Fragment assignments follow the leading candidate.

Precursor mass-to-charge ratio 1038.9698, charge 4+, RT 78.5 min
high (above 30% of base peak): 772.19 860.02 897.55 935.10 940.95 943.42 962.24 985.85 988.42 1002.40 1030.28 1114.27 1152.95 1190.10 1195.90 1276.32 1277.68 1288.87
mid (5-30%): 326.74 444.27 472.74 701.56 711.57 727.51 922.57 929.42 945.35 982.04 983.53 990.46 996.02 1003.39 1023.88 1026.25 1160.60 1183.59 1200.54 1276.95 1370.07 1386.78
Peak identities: none
Top candidate: no confident match
Measured neutral mass: 4151.850 Da

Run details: Sample origin: Homo sapiens. Sample details: strain: HUVEC; material: cells. The protein sample was treated with trypsin for digestion. Acquisition: CID on LTQ Orbitrap Elite. MS2 resolution: low (0.5 m/z tolerance).